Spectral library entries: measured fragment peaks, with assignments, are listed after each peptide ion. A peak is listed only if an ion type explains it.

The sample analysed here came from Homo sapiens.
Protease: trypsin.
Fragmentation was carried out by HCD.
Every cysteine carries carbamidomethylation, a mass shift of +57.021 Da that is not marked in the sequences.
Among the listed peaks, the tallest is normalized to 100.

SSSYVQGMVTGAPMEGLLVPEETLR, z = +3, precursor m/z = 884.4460
101.072 ... 1 [imm. Q]
136.076 ... 4 [imm. Y]
175.119 ... 4 [y1]
187.072 ... 1 [int. EG]
201.106 ... 3 [int. PM-CO]
227.103 ... 1 [int. PE]
227.176 ... 1 [int. LL]
229.101 ... 5 [int. PM]
244.093 ... 3 [b3-H2O]
284.197 ... 1 [int. GLL]
288.203 ... 1 [y2]
358.144 ... 8 [int. PME]
372.698 ... 6 [y6(2+)]
389.251 ... 3 [y3]
397.172 ... 2 [a4]
407.157 ... 5 [b4-H2O]
415.165 ... 11 [int. PMEG]
425.167 ... 3 [b4]
496.241 ... 2 [a5]
506.226 ... 3 [b5-H2O]
518.294 ... 4 [y4]
524.237 ... 5 [b5]
528.250 ... 4 [int. PMEGL]
634.285 ... 1 [b6-H2O]
641.334 ... 4 [int. PMEGLL]
647.338 ... 3 [y5]
652.296 ... 3 [b6]
709.317 ... 2 [b7]
727.363 ... 2 [y6-NH3]
742.397 ... 2 [y13(2+)]
744.391 ... 100 [y6]
822.346 ... 2 [b8-H2O]
840.358 ... 4 [b8]
843.459 ... 39 [y7]
921.415 ... 1 [b9-H2O]
939.427 ... 4 [b9]
956.544 ... 24 [y8]
1040.474 ... 2 [b10]
1069.629 ... 3 [y9]
1126.649 ... 10 [y10]
1150.522 ... 3 [b12-H2O]
1168.533 ... 8 [b12]
1255.692 ... 3 [y11]
1483.785 ... 3 [y13]
1582.692 ... 2 [b16]
Match probability: 99%

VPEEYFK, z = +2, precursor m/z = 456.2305
120.081 ... 18 [imm. F]
129.103 ... 31 [y1-H2O]
130.087 ... 21 [y1-NH3]
136.076 ... 11 [imm. Y]
147.113 ... 25 [y1]
169.134 ... 15 [a2]
197.129 ... 7 [b2]
199.109 ... 30 [int. PE-CO]
227.103 ... 37 [int. PE]
241.082 ... 2 [int. EE-H2O]
259.093 ... 7 [int. EE]
265.119 ... 2 [int. EY-CO]
275.103 ... 2 [int. EY-H2O]
276.172 ... 6 [y2-H2O]
283.145 ... 5 [int. YF-CO]
293.114 ... 7 [int. EY]
294.182 ... 28 [y2]
311.141 ... 3 [int. YF]
338.137 ... 1 [int. PEE-H2O]
356.146 ... 40 [int. PEE]
397.691 ... 5 [y6-H2O(2+)]
404.146 ... 10 [int. EEY-H2O]
406.696 ... 100 [y6(2+)]
422.158 ... 9 [int. EEY]
440.183 ... 4 [int. EYF]
519.210 ... 28 [int. PEEY]
568.279 ... 17 [y4-H2O]
586.289 ... 44 [y4]
666.280 ... 10 [int. PEEYF]
697.321 ... 22 [y5-H2O]
715.332 ... 72 [y5]
794.372 ... 3 [y6-H2O]
812.386 ... 65 [y6]
Match probability: 99%

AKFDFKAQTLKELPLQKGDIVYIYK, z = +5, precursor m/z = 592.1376
120.081 ... 12 [imm. F]
129.102 ... 100 [y1-H2O]
130.086 ... 7 [y1-NH3]
136.076 ... 26 [imm. Y]
147.113 ... 12 [y1]
183.113 ... 3 [b2-NH3]
200.140 ... 8 [b2]
292.167 ... 3 [y2-H2O]
301.152 ... 2 [int. AQT]
310.176 ... 21 [y2]
329.197 ... 2 [b3-H2O]
339.204 ... 3 [int. PLQ]
347.208 ... 2 [b3]
371.229 ... 2 [int. LKE]
385.209 ... 2 [int. GDIV]
391.198 ... 2 [int. KFD]
423.260 ... 6 [y3]
462.235 ... 6 [b4]
581.312 ... 2 [a5]
586.324 ... 8 [y4]
609.305 ... 3 [b5]
639.342 ... 2 [int. PLQKGD]
685.392 ... 4 [y5]
718.910 ... 1 [y12(2+)]
970.526 ... 6 [y8]
1098.614 ... 2 [y9]
Match probability: 99%